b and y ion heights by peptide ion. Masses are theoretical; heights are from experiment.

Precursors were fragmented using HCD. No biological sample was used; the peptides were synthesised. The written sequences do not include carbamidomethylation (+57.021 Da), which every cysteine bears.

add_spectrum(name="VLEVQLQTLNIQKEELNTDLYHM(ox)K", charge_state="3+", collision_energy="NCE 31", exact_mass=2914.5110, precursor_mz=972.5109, mz=np.array([147.1128, 213.1598, 294.1482, 342.2024, 431.2071, 441.2708, 569.3293, 594.2704, 682.4134, 704.8243, 707.3545, 768.8718, 822.3815, 832.9011, 889.4431, 911.5197, 923.4291, 946.4645, 1003.0066, 1037.4720, 1053.5304, 1117.5597, 1150.5562, 1174.1018, 1238.1310, 1279.5988, 1287.6653, 1311.6923, 1352.1865, 1408.6414]), y=np.array([7, 100, 18, 96, 14, 14, 11, 11, 7, 7, 18, 7, 7, 7, 7, 7, 11, 18, 18, 14, 29, 39, 14, 57, 36, 14, 21, 7, 29, 14]), label=["y_1", "b_2", "y_2", "b_3", "y_3", "b_4", "b_5", "y_4", "b_6", "y_11²⁺", "y_5", "y_12²⁺", "y_6", "y_13²⁺", "y_14²⁺", "b_8", "y_7", "y_15²⁺", "y_16²⁺", "y_8", "y_17²⁺", "y_18²⁺", "y_9", "y_19²⁺", "y_20²⁺", "y_10", "y_21²⁺", "b_22²⁺", "y_22²⁺", "y_11"])

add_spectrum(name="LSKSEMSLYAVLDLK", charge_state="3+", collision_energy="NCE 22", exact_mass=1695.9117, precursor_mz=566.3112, mz=np.array([147.1128, 201.1234, 260.1969, 294.1918, 329.2183, 329.7103, 338.6703, 375.2238, 382.1864, 411.2420, 438.7284, 467.7840, 488.3079, 520.2601, 545.2930, 555.7786, 587.3763, 605.3128, 658.4134, 676.3334, 719.3683, 748.9051, 763.3655, 792.4211, 821.4767, 876.4495, 934.5608, 1021.5928, 1039.5128, 1110.5499, 1209.6184]), y=np.array([3, 7, 14, 4, 2, 6, 3, 12, 8, 48, 19, 9, 34, 21, 3, 19, 58, 6, 100, 11, 3, 4, 32, 7, 74, 49, 6, 3, 6, 6, 1]), label=["y_1", "b_2", "y_2", "y_5²⁺", "b_3", "y_6²⁺", "b_6²⁺", "y_3", "b_7²⁺", "y_7²⁺", "b_8²⁺", "y_8²⁺", "y_4", "b_9²⁺", "b_5", "b_10²⁺", "y_5", "b_11²⁺", "y_6", "b_6", "b_13²⁺", "y_13²⁺", "b_7", "y_14²⁺", "y_7", "b_8", "y_8", "y_9", "b_9", "b_10", "b_11"])

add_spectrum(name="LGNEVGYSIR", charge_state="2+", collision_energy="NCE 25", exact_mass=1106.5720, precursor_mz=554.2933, mz=np.array([171.1128, 175.1190, 285.1557, 288.2030, 375.2350, 414.1983, 469.2405, 497.7513, 513.2667, 538.2984, 570.2882, 595.3198, 694.3882, 823.4308, 937.4738, 994.4952]), y=np.array([9, 5, 15, 3, 15, 24, 9, 1, 12, 11, 1, 100, 42, 11, 6, 15]), label=["b_2", "y_1", "b_3", "y_2", "y_3", "b_4", "y_8²⁺", "y_9²⁺", "b_5", "y_4", "b_6", "y_5", "y_6", "y_7", "y_8", "y_9"])

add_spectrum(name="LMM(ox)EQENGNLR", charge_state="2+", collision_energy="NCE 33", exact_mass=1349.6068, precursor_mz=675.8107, mz=np.array([175.1190, 245.1318, 288.2030, 392.1672, 402.2459, 415.7094, 459.2674, 521.2098, 553.7484, 573.3104, 619.2686, 649.2684, 702.3529, 778.3110, 830.4115, 959.4541, 1106.4895, 1237.5300]), y=np.array([57, 36, 12, 17, 5, 2, 35, 7, 27, 59, 14, 3, 84, 2, 79, 100, 43, 4]), label=["y_1", "b_2", "y_2", "b_3", "y_3", "y_7²⁺", "y_4", "b_4", "y_9²⁺", "y_5", "y_10²⁺", "b_5", "y_6", "b_6", "y_7", "y_8", "y_9", "y_10"])

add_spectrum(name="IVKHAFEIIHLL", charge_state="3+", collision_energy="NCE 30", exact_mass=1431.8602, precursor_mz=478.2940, mz=np.array([132.1019, 213.1598, 245.1860, 275.1790, 341.2547, 348.7132, 382.2449, 413.2345, 469.7766, 495.3289, 526.3186, 546.8137, 549.3508, 594.8480, 608.4130, 610.8611, 651.3901, 660.3953, 696.4191, 737.4556, 825.4617, 884.5240, 938.5458, 955.5612, 1051.6299, 1092.6200]), y=np.array([40, 30, 58, 8, 3, 13, 93, 22, 45, 33, 32, 100, 22, 100, 27, 65, 12, 82, 5, 37, 27, 23, 40, 25, 27, 15]), label=["y_1", "b_2", "y_2", "b_5²⁺", "b_3", "b_6²⁺", "y_3", "b_7²⁺", "b_8²⁺", "y_4", "b_9²⁺", "y_9²⁺", "b_5", "b_10²⁺", "y_5", "y_10²⁺", "b_11²⁺", "y_11²⁺", "b_6", "y_6", "b_7", "y_7", "b_8", "y_8", "b_9", "y_9"])

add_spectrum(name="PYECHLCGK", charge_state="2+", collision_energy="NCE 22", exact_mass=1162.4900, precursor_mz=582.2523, mz=np.array([147.1128, 204.1343, 261.1234, 364.1649, 390.1660, 452.1942, 477.2490, 533.7259, 614.3079, 687.2555, 774.3386, 800.3396, 903.3812, 960.3702, 1066.4445]), y=np.array([7, 23, 42, 38, 19, 13, 21, 44, 16, 14, 44, 26, 100, 17, 47]), label=["y_1", "y_2", "b_2", "y_3", "b_3", "y_7²⁺", "y_4", "y_8²⁺", "y_5", "b_5", "y_6", "b_6", "y_7", "b_7", "y_8"])

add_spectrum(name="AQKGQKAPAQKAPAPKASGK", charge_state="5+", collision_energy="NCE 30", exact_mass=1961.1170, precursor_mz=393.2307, mz=np.array([147.1128, 200.1030, 204.1343, 252.4852, 276.1642, 291.1663, 294.1792, 318.8625, 321.1901, 328.1979, 329.6978, 356.7086, 362.2034, 378.2242, 385.2194, 403.2350, 405.2350, 413.7427, 417.5787, 435.5860, 440.7536, 441.2578, 459.2650, 477.7902, 483.9561, 490.2984, 534.3143, 541.8195, 545.6494, 568.8304, 577.3380, 587.3511, 588.3477, 604.3489, 625.8644, 641.3729, 658.3882, 661.3830, 712.4100, 755.4410, 809.4628, 826.4781, 880.4999, 954.5731]), y=np.array([7, 46, 7, 13, 3, 13, 76, 10, 8, 13, 10, 23, 24, 58, 31, 8, 15, 18, 24, 17, 16, 20, 23, 22, 3, 59, 3, 4, 3, 9, 7, 100, 30, 8, 15, 10, 23, 2, 11, 31, 8, 11, 4, 3]), label=["y_1", "b_2", "y_2", "y_8³⁺", "y_9³⁺", "y_3", "y_6²⁺", "y_10³⁺", "b_6²⁺", "b_3", "y_7²⁺", "b_7²⁺", "y_4", "y_8²⁺", "b_4", "b_12³⁺", "b_8²⁺", "y_9²⁺", "y_13³⁺", "b_13³⁺", "b_9²⁺", "y_14³⁺", "b_14³⁺", "y_10²⁺", "y_15³⁺", "y_5", "b_16³⁺", "y_11²⁺", "y_17³⁺", "b_11²⁺", "y_12²⁺", "y_6", "y_18³⁺", "b_12²⁺", "y_13²⁺", "b_6", "y_7", "y_14²⁺", "b_7", "y_8", "b_8", "y_9", "b_9", "y_10"])

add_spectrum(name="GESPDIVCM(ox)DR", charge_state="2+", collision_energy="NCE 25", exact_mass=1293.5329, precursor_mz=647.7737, mz=np.array([175.1190, 187.0713, 274.1034, 290.1459, 437.1813, 486.1831, 511.2257, 554.7417, 597.2119, 599.2672, 696.2803, 698.3356, 809.3644, 924.3914, 1021.4442, 1108.4762]), y=np.array([2, 12, 10, 2, 3, 1, 100, 55, 24, 6, 33, 4, 11, 9, 20, 5]), label=["y_1", "b_2", "b_3", "y_2", "y_3", "b_5", "y_8²⁺", "y_9²⁺", "y_4", "b_6", "y_5", "b_7", "y_6", "y_7", "y_8", "y_9"])

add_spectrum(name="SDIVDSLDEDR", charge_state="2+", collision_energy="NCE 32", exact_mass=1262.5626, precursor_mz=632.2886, mz=np.array([175.1190, 203.0663, 290.1459, 316.1503, 415.2187, 419.1885, 530.2457, 534.2155, 647.2995, 734.3315, 849.3585, 948.4269, 1061.5110]), y=np.array([15, 18, 9, 46, 4, 16, 1, 14, 11, 46, 100, 71, 8]), label=["y_1", "b_2", "y_2", "b_3", "b_4", "y_3", "b_5", "y_4", "y_5", "y_6", "y_7", "y_8", "y_9"])

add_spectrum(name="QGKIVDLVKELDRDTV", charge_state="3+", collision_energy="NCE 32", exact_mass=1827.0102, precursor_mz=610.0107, mz=np.array([118.0863, 314.1823, 427.2664, 488.2589, 490.2620, 537.7931, 594.3351, 605.2889, 641.3617, 651.8486, 701.3828, 718.3730, 754.4457, 757.9249, 821.9724, 847.4156, 850.4831, 853.5142, 975.5106, 1074.5790, 1302.6899]), y=np.array([11, 3, 8, 61, 18, 13, 26, 24, 11, 16, 26, 53, 11, 32, 11, 100, 11, 5, 61, 8, 5]), label=["y_1", "b_3", "b_4", "y_8²⁺", "y_4", "y_9²⁺", "y_10²⁺", "y_5", "b_6", "y_11²⁺", "y_12²⁺", "y_6", "b_7", "y_13²⁺", "y_14²⁺", "y_7", "y_15²⁺", "b_8", "y_8", "y_9", "y_11"])